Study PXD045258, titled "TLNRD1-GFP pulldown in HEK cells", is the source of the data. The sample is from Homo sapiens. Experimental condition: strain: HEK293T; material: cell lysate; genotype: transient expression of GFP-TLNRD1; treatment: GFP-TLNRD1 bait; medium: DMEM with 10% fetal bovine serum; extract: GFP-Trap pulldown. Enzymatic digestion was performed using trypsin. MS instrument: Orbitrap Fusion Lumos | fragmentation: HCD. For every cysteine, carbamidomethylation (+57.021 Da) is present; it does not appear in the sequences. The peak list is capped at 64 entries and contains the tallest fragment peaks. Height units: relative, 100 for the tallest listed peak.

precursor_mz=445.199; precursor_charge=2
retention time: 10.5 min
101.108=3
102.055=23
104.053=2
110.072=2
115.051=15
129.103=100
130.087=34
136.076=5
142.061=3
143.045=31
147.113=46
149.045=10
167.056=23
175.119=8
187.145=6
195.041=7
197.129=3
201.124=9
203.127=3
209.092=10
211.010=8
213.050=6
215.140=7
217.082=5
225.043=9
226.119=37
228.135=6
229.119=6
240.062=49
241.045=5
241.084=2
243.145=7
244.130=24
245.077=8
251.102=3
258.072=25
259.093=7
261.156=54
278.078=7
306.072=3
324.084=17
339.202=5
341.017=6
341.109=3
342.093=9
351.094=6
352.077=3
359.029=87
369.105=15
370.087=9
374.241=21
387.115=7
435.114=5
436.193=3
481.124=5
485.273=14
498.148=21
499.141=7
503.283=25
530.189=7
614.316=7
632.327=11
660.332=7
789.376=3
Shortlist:
#1 [Formyl]-NDEELNK (moderate, 75%)
Observed mass: 888.383 Da
Labelled peaks:
147.113: y1
261.156: y2
374.241: y3
503.283: y4
632.327: y5
143.045: b1
258.072: b2
387.115: b3
129.103: y1-H2O
130.087: y1-NH3
243.145: y2-H2O
244.130: y2-NH3
485.273: y4-H2O
614.316: y5-H2O
240.062: b2-H2O
241.045: b2-NH3
369.105: b3-H2O
370.087: b3-NH3
498.148: b4-H2O
115.051: a1
436.193: precursor-H2O++
217.082: DE-CO internal
228.135: LN internal
241.084: EE-H2O internal
245.077: DE internal
259.093: EE internal
101.108: imm(K)
102.055: imm(E)